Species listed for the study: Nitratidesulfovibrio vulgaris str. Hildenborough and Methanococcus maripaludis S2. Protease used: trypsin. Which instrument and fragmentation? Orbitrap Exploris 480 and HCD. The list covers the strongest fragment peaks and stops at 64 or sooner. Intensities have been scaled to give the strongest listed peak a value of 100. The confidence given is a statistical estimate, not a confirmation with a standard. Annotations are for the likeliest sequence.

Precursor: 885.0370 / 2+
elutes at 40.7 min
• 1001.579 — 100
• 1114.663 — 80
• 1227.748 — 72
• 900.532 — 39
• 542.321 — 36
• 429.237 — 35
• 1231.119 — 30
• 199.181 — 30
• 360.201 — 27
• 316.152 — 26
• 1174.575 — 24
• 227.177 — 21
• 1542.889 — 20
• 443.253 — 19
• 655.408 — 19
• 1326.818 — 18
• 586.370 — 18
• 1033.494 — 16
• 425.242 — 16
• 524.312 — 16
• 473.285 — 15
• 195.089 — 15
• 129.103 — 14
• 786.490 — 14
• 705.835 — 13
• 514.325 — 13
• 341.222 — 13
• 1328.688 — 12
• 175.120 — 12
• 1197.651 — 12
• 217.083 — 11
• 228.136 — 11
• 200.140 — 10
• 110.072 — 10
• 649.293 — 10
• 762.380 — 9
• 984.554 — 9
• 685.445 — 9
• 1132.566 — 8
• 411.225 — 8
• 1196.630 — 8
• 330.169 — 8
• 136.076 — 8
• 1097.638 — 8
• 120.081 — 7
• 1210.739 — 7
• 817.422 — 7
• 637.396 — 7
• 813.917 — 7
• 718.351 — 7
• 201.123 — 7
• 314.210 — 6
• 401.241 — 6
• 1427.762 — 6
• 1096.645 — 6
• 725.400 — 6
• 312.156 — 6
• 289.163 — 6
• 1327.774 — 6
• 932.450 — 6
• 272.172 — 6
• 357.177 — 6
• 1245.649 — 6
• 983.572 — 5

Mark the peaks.
y9+	1001.579
y10+	1114.663
y11+	1227.748
y8+	900.532
b5+	542.321
internal-ISEV	429.237
a2+	199.181
y3+	360.201
internal-SEV	316.152
b2+	227.177
y14+	1542.889
b4+	443.253
b6+	655.408
y12+	1326.818
y5+	586.370
b4-H2O+	425.242
b5-H2O+	524.312
y4+	473.285
y7+	786.490
a5+	514.325
y1+	175.120
internal-SE	217.083
y9-NH3+	984.554
y6+	685.445
internal-ISE	330.169
y10-NH3+	1097.638
b6-H2O+	637.396
internal-IS	201.123
b3+	314.210
y10-H2O+	1096.645
internal-ISE-H2O	312.156
y2+	289.163

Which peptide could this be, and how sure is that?
IISEVLLTNTVLIANR
Reliability: 99%
Another precursor seems to contribute: GHLGESWRENMLLVTDVAHGFMR, 3+, precursor 885.78. Ions: b2+ 195.089, y6+ 718.351, y7+ 817.422, y8+ 932.450, y9+ 1033.494, y10+ 1132.566, y11+ 1245.649